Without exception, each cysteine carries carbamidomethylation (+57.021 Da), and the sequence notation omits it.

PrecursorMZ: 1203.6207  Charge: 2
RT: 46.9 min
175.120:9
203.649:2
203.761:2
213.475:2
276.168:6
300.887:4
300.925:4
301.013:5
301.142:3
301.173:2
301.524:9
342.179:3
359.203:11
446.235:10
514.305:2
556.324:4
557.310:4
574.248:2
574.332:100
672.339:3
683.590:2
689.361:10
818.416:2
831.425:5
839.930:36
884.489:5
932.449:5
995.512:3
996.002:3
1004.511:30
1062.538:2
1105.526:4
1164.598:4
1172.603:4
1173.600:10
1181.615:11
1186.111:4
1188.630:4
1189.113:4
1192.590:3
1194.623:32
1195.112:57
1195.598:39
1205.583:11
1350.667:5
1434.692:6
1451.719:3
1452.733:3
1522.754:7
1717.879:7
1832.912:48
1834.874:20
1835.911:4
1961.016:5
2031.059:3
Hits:
  VLADTLDRATGTFLNEDKSPSR: high, 99%
Modified residues: none; Chemical formula: C102H168N30O37; Error: +3.4 ppm; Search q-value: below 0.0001
Peak assignments:
175.120:9 y1
203.649:2 unknown
203.761:2 unknown
213.475:2 unknown
276.168:6 unknown
300.887:4 unknown
300.925:4 unknown
301.013:5 unknown
301.142:3 unknown
301.173:2 unknown
301.524:9 unknown
342.179:3 y3-NH3
359.203:11 y3
446.235:10 y4
514.305:2 unknown
556.324:4 y5-H2O
557.310:4 y5-NH3
574.248:2 unknown
574.332:100 y5
672.339:3 y6-NH3
683.590:2 unknown
689.361:10 y6
818.416:2 y7
831.425:5 y15-NH3++
839.930:36 y15++
884.489:5 b8
932.449:5 y8
995.512:3 y18-H2O++
996.002:3 y18-NH3++
1004.511:30 y18++
1062.538:2 unknown
1105.526:4 unknown
1164.598:4 unknown
1172.603:4 unknown
1173.600:10 unknown
1181.615:11 unknown
1186.111:4 unknown
1188.630:4 unknown
1189.113:4 unknown
1192.590:3 y10
1194.623:32 prec-H2O++
1195.112:57 prec-NH3++
1195.598:39 unknown
1205.583:11 unknown
1350.667:5 y12
1434.692:6 y13-NH3
1451.719:3 y13
1452.733:3 y13 M+1
1522.754:7 y14
1717.879:7 b16
1832.912:48 b17
1834.874:20 unknown
1835.911:4 unknown
1961.016:5 b18
2031.059:3 unknown

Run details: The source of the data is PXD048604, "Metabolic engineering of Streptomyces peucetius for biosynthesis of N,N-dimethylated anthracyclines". Source organism: Streptomyces peucetius subsp. caesius. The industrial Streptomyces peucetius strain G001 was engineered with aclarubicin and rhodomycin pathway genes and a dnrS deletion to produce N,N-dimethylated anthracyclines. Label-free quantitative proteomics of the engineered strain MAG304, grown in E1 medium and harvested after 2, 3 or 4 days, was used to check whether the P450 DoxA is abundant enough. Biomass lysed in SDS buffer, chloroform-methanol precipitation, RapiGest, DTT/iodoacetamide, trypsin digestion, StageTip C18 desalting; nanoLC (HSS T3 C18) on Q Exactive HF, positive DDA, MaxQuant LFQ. The protease used was trypsin. These are HCD spectra acquired on Q Exactive HF.